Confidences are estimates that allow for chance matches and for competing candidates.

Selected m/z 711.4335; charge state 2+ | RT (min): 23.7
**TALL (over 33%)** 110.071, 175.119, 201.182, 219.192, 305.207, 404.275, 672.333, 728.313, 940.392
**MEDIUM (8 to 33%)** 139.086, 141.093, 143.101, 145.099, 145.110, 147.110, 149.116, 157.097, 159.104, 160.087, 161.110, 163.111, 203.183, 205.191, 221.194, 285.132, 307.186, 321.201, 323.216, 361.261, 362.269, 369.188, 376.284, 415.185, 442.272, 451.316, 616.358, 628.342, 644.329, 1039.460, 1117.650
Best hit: (itraq8)-HSDLITK(itraq8)
Confidence in the match: fairly confident, 90%
Chemical formula: C49[13C]14H108N16[15N]2O18; Mass error: +1.8 ppm; Share of listed intensity explained: 8%; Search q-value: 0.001; Order not shown by the fragments: S2-D3, L4-T6
Annotated peaks:
mz,ion
451.316,y1
442.272,b1
644.329,b3
110.071,immonium H

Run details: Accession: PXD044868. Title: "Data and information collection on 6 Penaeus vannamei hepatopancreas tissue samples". Species: Penaeus vannamei. Sample details: material: hepatopancreas; treatment: white spot syndrome virus infection; time: 12 h post infection. Enzyme used for proteolysis: trypsin. Instrument used: Q Exactive HF.